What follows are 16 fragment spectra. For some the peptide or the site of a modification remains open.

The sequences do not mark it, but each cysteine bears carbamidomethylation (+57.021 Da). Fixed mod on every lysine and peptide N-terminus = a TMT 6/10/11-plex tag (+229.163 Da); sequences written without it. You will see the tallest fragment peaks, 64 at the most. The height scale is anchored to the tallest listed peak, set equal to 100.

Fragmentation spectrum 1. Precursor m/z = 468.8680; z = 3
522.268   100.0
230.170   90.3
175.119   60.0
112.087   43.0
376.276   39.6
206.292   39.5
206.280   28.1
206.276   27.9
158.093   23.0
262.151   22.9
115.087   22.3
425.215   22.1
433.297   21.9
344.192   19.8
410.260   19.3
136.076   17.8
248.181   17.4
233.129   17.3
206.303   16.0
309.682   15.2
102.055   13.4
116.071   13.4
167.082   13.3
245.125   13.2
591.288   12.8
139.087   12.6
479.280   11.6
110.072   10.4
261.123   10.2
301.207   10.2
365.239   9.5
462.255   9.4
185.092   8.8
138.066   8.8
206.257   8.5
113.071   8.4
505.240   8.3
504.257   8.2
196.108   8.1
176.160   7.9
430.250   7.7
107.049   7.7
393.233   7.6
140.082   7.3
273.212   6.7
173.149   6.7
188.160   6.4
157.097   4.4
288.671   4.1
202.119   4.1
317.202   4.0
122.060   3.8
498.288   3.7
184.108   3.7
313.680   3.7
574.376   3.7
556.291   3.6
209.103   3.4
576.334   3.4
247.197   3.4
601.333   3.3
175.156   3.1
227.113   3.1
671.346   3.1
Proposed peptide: YS(ph)RS(ph)PYSR (confidence 99%)
Modified residues: phosphorylation on S2 and phosphorylation on S4
Formula: C52[13C]4H88N15[15N]O22P2
Theoretical neutral mass: 1403.5839 Da
Source protein: Serine/arginine-rich splicing factor 8 (SRSF8, Q9BRL6)
Explained peaks: y1 (175.12) | y2 (262.15) | y3 (425.22) | y4 (522.27) | b1 (393.23) | y1-NH3 (158.09) | y2-NH3 (245.13) | y4-H2O (504.26) | y4-NH3 (505.24) | y5-H3PO4 (591.29) | b2-H3PO4 (462.26) | b3-H3PO4^2 (309.68) | a1 (365.24) | immonium R-NH3 (112.09) | immonium Y (136.08) | whole tag (230.17)

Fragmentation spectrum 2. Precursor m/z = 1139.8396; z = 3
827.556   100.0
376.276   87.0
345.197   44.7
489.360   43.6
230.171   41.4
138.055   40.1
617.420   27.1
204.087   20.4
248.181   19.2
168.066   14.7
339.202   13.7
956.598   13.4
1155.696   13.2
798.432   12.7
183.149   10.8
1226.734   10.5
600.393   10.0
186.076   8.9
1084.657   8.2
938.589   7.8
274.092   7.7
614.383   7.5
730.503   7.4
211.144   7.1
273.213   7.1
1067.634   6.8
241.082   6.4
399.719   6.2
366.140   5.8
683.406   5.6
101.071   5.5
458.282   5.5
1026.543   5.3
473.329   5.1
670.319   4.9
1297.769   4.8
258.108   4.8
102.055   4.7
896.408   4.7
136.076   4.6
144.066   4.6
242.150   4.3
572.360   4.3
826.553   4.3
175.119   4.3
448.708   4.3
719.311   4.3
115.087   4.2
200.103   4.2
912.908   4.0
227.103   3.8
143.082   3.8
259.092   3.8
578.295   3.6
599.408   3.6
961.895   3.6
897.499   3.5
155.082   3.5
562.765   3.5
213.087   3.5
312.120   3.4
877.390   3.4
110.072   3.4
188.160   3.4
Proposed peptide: unassigned

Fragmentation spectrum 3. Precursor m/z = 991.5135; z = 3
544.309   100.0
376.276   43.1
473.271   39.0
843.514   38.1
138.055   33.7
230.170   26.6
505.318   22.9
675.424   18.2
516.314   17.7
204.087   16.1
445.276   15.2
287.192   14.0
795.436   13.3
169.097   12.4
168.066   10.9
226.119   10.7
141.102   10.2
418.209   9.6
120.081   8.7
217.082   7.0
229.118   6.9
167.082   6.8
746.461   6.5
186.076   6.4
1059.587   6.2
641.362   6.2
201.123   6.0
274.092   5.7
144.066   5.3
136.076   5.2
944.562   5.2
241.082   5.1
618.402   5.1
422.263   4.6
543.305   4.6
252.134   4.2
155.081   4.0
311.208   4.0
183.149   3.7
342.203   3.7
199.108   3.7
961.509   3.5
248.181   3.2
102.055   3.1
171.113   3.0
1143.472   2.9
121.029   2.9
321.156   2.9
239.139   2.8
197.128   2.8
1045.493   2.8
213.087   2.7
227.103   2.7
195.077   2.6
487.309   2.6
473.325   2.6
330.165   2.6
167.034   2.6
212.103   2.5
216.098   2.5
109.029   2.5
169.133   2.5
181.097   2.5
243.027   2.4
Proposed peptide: unassigned

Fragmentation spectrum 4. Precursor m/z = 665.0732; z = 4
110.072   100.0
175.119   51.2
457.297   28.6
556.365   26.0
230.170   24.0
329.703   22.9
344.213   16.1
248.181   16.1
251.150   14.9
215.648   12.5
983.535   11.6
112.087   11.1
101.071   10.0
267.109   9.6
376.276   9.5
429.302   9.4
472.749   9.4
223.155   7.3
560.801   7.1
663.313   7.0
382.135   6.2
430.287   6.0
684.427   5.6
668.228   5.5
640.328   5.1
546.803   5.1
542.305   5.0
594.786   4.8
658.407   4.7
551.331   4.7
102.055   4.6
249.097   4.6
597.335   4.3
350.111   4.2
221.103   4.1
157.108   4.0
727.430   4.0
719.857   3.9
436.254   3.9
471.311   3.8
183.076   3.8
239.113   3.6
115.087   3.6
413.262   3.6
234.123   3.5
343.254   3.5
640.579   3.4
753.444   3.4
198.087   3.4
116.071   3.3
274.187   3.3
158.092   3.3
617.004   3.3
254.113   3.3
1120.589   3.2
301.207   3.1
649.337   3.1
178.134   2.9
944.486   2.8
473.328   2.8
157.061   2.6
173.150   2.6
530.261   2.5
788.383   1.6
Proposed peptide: no reliable match

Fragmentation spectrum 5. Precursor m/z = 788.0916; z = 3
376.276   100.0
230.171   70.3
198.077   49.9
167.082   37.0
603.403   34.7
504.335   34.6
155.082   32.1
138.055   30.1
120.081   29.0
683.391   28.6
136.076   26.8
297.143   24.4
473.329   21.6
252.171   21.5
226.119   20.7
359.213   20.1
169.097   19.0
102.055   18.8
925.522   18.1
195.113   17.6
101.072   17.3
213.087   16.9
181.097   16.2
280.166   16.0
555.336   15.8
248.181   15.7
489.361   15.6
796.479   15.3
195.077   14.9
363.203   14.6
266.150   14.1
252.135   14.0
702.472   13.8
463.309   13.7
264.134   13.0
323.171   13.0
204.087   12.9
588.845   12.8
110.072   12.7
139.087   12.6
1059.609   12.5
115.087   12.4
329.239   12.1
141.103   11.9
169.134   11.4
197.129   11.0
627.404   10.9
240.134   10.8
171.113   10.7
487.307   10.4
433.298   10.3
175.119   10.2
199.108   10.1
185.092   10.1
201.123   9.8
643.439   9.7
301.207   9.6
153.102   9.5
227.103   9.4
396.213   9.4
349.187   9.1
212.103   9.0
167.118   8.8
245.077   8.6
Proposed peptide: EPVQIELS(ph)PPMEVVQK isolated at M+1 (confidence 99%)
Modified residues: phosphorylation on S8
Formula: C97[13C]8H176N21[15N]2O33PS
Theoretical neutral mass: 2360.2468 Da
Source protein: RE1-silencing transcription factor (REST, Q13127)
Explained peaks: y1 (376.28) | y2 (504.34) | y3 (603.40) | y4 (702.47) | y7 (1059.61) | b1 (359.21) | b3 (555.34) | b4 (683.39) | b5 (796.48) | b6 (925.52) | y2-NH3 (487.31) | immonium Q (101.07) | immonium E (102.06) | whole tag (230.17)

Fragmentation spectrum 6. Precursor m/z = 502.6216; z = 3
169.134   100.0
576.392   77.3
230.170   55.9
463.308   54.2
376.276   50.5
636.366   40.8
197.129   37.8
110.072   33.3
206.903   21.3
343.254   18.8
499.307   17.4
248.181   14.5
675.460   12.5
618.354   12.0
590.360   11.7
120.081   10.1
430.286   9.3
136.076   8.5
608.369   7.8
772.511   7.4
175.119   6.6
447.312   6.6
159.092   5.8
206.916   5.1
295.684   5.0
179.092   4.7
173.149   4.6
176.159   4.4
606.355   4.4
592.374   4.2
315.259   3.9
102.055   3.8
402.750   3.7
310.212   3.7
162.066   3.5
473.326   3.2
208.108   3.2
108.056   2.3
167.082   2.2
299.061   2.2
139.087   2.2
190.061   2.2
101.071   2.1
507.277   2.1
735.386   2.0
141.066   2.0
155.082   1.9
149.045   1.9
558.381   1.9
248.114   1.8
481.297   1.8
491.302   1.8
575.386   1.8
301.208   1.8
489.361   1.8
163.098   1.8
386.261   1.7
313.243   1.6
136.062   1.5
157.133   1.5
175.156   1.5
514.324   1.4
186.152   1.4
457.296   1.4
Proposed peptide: LSS(ph)HPVLSK (confidence 98%)
Modified residues: phosphorylation on S3
Formula: C59[13C]8H115N14[15N]2O20P
Theoretical neutral mass: 1504.8420 Da
Source protein: Sorting nexin-5 (SNX5, Q9Y5X3)
Explained peaks: y1 (376.28) | y2 (463.31) | y3 (576.39) | y4 (675.46) | y5 (772.51) | b1 (343.25) | b2 (430.29) | y3-H2O (558.38) | b3-H3PO4 (499.31) | b4-H3PO4 (636.37) | a1 (315.26) | int. PV-CO (169.13) | int. PV (197.13) | int. PVL (310.21) | immonium H (110.07) | whole tag (230.17)

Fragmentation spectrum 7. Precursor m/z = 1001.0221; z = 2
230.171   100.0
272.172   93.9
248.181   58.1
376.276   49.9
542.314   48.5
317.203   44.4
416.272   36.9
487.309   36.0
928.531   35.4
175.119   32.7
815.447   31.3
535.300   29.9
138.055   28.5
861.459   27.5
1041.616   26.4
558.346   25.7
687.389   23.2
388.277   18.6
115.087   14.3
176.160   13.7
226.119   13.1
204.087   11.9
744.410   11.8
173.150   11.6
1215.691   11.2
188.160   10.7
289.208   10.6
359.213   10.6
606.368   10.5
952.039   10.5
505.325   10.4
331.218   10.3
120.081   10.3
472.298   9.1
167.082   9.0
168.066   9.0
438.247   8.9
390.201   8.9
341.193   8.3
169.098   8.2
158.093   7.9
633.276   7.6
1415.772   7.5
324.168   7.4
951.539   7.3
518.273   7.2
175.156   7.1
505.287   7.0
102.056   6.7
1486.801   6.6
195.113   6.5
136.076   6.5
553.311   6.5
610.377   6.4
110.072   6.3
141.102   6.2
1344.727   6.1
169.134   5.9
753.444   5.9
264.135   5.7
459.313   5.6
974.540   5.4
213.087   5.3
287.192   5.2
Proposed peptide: no peptide assigned

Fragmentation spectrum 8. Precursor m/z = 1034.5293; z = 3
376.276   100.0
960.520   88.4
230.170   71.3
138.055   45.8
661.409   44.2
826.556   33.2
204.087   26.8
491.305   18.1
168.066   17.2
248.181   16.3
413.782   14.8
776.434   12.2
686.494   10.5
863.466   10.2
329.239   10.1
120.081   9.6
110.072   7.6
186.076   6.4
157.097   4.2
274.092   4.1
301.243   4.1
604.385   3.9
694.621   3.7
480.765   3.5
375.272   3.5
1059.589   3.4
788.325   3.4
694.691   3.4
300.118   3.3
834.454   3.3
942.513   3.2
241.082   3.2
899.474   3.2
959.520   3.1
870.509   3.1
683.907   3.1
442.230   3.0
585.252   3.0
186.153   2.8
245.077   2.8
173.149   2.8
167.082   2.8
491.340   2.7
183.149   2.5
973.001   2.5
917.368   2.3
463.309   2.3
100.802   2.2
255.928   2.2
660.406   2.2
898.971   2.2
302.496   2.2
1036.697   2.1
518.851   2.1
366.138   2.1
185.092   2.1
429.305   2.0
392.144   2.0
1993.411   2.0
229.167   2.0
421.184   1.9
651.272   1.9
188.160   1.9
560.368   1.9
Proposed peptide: not identified

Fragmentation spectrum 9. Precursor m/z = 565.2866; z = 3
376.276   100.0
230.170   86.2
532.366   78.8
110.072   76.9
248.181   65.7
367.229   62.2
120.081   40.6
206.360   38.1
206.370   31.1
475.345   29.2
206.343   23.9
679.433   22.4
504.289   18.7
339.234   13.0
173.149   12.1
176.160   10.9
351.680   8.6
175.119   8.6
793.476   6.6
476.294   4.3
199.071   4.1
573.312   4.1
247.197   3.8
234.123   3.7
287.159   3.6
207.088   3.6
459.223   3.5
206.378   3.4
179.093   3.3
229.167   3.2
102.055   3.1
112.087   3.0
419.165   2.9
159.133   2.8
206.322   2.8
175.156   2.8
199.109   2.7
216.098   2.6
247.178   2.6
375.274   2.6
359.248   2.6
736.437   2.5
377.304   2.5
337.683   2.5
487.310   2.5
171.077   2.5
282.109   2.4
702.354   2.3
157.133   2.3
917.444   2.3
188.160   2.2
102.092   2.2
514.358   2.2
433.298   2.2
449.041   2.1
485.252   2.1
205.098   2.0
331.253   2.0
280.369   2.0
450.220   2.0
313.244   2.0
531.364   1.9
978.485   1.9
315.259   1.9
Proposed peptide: HHS(ph)ETNFGVK (confidence 99%)
Modified residues: phosphorylation on S3
Formula: C66[13C]8H115N18[15N]2O23P
Theoretical neutral mass: 1692.8391 Da
Source protein: NHS-like protein 2 (NHSL2, Q5HYW2)
Explained peaks: y1 (376.28) | y2 (475.35) | y3 (532.37) | y4 (679.43) | y5 (793.48) | b1 (367.23) | b2 (504.29) | y1-NH3 (359.25) | y3-H2O (514.36) | b3-H3PO4 (573.31) | b3-H3PO4^2 (287.16) | b4-H3PO4 (702.35) | b4-H3PO4^2 (351.68) | b6-H3PO4 (917.44) | b6-H3PO4^2 (459.22) | a1 (339.23) | a2 (476.29) | int. FG (205.10) | int. TN (216.10) | immonium E (102.06) | immonium H (110.07) | immonium F (120.08) | whole tag (230.17)

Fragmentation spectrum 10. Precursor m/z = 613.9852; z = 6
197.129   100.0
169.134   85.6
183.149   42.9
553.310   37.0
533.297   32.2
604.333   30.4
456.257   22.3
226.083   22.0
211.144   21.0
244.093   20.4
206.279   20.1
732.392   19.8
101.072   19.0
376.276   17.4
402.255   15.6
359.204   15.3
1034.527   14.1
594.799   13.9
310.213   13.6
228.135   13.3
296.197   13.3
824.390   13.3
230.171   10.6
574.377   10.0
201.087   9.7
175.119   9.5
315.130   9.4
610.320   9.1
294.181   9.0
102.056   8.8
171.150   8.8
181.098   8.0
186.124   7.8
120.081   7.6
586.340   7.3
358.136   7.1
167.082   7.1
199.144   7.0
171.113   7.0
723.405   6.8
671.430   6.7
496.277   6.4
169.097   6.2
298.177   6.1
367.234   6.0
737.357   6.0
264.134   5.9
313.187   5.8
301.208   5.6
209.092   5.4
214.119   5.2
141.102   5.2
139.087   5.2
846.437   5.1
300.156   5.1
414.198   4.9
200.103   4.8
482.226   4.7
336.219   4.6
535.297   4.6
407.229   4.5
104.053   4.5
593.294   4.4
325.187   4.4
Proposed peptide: no peptide assigned

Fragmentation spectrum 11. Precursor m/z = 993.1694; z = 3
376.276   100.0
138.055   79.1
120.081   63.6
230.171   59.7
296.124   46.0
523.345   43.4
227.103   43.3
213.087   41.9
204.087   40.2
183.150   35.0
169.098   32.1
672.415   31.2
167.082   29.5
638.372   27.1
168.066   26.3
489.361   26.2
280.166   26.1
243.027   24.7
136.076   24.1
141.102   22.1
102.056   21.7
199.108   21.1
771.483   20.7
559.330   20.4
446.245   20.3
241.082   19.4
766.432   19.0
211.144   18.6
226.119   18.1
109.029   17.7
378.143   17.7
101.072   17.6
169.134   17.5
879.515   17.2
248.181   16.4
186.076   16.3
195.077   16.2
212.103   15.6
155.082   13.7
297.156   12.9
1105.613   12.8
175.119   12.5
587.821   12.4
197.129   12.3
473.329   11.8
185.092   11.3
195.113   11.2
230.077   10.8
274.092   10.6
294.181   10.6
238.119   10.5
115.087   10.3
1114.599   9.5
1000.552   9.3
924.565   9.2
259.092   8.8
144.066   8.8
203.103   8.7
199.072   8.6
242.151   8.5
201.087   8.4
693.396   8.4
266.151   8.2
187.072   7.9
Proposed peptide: TDLLVNDNPDPAPLS(ph)PELQDFK isolated at M+1 (confidence 98%)
Modified residues: phosphorylation on S15
Formula: C124[13C]8H209N28[15N]2O45P
Theoretical neutral mass: 2975.4935 Da
Source protein: Zinc finger transcription factor Trps1 (TRPS1, Q9UHF7)
Explained peaks: y1 (376.28) | y2 (523.35) | y3 (638.37) | y4 (766.43) | y5 (879.52) | y7 (1105.61) | b2 (446.25) | b3 (559.33) | b4 (672.42) | b5 (771.48) | b7 (1000.55) | b8 (1114.60) | y8-H3PO4^2 (587.82) | int. PAP (266.15) | int. PLS(ph) (378.14) | immonium Q (101.07) | immonium E (102.06) | immonium F (120.08) | whole tag (230.17)

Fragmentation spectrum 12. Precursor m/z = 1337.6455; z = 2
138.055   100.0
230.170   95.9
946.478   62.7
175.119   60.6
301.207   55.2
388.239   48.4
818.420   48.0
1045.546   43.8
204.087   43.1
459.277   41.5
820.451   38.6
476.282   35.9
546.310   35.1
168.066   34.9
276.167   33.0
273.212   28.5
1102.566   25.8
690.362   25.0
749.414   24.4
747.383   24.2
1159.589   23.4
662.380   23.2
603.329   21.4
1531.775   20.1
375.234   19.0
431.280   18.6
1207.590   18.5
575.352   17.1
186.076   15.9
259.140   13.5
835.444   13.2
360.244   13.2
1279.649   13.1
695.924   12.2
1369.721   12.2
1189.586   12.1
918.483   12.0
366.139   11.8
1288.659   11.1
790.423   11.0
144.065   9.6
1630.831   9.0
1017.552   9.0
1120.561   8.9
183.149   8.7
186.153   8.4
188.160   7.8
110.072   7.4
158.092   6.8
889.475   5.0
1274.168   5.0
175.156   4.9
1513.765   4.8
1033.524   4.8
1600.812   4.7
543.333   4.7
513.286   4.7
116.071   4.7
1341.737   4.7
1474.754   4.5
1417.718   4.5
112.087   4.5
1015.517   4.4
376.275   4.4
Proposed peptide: ASASGSGAQVGGPISSGSS(ph)ASSVTVTR (confidence 85%); or ASASGSGAQVGGPISSGS(ph)SASSVTVTR (confidence 5%)
Modified residues: phosphorylation on S19
Formula: C102[13C]4H182N32[15N]O45P
Theoretical neutral mass: 2673.2810 Da
Source protein: Prelamin-A/C (LMNA, P02545)
Explained peaks for the leading candidate: y1 (175.12) | y2 (276.17) | y3 (375.23) | y4 (476.28) | y5 (575.35) | y6 (662.38) | y7 (749.41) | y8 (820.45) | b1 (301.21) | b2 (388.24) | b3 (459.28) | b4 (546.31) | b5 (603.33) | b6 (690.36) | b7 (747.38) | b8 (818.42) | b9 (946.48) | b10 (1045.55) | b11 (1102.57) | b12 (1159.59) | b14 (1369.72) | b17 (1600.81) | y1-NH3 (158.09) | y2-NH3 (259.14) | y9-H3PO4 (889.48) | y11-H3PO4 (1033.52) | y12-H3PO4 (1120.56) | y13-H3PO4 (1207.59) | y15-H3PO4 (1417.72) | y16-H3PO4 (1474.75) | y17-H3PO4 (1531.78) | y18-H3PO4 (1630.83) | a1 (273.21) | a2 (360.24) | a3 (431.28) | a8 (790.42) | a9 (918.48) | a10 (1017.55) | a14 (1341.74) | precursor-H3PO4^2 (1288.66) | immonium R-NH3 (112.09) | whole tag (230.17)

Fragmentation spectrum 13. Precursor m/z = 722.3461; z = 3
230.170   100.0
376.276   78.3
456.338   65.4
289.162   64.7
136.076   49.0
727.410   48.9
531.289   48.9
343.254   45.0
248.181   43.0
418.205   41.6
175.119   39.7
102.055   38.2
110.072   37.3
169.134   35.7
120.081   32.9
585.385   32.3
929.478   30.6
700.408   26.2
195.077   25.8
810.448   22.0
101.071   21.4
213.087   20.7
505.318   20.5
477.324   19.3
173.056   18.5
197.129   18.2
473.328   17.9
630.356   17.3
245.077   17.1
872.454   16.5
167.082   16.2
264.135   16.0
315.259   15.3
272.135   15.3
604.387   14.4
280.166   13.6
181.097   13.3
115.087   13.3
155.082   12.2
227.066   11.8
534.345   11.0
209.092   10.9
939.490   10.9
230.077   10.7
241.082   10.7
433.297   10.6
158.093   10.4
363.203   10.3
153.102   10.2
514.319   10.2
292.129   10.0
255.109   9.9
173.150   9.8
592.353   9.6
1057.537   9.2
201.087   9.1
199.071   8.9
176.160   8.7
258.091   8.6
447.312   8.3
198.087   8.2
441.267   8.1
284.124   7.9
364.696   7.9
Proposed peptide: IIEDGDGAGAET(ph)PVIENR (confidence 99%)
Modified residues: phosphorylation on T12
Formula: C85[13C]4H147N23[15N]O36P
Theoretical neutral mass: 2164.0252 Da
Explained peaks: y1 (175.12) | y2 (289.16) | y3 (418.21) | y4 (531.29) | y5 (630.36) | y6 (727.41) | b1 (343.25) | b2 (456.34) | b3 (585.39) | b4 (700.41) | b6 (872.45) | b7 (929.48) | b9 (1057.54) | y1-NH3 (158.09) | y2-NH3 (272.14) | y7-H3PO4 (810.45) | y8-H3PO4 (939.49) | a1 (315.26) | int. GDG (230.08) | immonium E (102.06) | whole tag (230.17)

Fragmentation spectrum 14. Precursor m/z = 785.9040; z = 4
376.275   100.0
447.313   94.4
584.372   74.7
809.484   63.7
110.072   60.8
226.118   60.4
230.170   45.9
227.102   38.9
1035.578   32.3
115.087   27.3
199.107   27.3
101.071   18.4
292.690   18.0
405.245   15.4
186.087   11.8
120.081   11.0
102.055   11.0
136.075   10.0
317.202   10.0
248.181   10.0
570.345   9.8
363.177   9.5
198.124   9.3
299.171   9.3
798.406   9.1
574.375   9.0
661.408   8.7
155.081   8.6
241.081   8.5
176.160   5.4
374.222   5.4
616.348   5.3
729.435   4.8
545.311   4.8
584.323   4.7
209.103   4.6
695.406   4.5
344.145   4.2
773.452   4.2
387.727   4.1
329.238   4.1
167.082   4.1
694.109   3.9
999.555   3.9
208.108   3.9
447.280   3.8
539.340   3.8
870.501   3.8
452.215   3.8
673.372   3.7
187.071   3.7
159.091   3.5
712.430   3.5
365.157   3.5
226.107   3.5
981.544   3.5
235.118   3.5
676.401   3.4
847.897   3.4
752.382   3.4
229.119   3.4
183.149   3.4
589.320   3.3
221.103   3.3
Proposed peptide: none found

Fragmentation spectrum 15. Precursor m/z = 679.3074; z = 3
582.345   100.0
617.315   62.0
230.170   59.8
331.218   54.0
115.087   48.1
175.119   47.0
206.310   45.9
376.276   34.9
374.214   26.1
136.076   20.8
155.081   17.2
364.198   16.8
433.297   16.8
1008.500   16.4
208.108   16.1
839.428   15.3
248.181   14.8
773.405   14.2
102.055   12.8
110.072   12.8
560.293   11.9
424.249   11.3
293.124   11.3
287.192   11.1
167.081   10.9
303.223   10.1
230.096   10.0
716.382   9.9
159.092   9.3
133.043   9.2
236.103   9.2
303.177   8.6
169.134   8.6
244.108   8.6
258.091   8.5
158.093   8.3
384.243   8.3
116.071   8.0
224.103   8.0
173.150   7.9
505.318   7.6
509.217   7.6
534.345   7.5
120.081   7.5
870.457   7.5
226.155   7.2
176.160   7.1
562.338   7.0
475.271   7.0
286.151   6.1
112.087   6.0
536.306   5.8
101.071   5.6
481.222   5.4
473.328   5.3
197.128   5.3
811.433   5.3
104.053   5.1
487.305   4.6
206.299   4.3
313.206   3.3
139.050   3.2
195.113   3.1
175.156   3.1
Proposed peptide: TPPGPCCS(ph)PGVGWAQR (confidence 99%)
Modified residues: phosphorylation on S8
Formula: C81[13C]4H132N24[15N]O27PS2
Theoretical neutral mass: 2034.9008 Da
Source protein: Cytoplasmic tRNA 2-thiolation protein 2 (CTU2, Q2VPK5)
Explained peaks: y1 (175.12) | y2 (303.18) | y3 (374.21) | y4 (560.29) | y5 (617.32) | y6 (716.38) | y7 (773.41) | y8 (870.46) | b1 (331.22) | b4 (582.35) | b6 (839.43) | y1-NH3 (158.09) | y2-NH3 (286.15) | a1 (303.22) | a6 (811.43) | int. PPGPC (509.22) | immonium Q (101.07) | immonium R-NH3 (112.09) | immonium C(cam) (133.04) | immonium W (159.09) | whole tag (230.17)

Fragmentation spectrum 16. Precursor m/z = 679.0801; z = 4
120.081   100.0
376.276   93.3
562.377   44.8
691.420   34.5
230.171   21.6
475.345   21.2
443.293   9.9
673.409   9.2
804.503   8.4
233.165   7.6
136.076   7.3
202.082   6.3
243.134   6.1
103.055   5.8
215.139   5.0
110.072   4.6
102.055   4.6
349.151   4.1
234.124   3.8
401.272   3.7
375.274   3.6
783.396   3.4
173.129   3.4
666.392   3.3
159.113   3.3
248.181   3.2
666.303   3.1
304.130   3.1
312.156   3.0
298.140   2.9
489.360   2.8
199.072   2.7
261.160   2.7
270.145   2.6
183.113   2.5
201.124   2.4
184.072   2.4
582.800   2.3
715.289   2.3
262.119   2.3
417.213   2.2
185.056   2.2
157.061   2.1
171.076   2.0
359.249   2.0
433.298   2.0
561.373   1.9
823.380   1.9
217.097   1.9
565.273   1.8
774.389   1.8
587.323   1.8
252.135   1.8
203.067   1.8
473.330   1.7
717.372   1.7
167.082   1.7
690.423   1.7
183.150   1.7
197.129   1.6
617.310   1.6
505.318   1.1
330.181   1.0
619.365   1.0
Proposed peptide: unassigned

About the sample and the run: The sample under study is from Homo sapiens. Run on Q Exactive.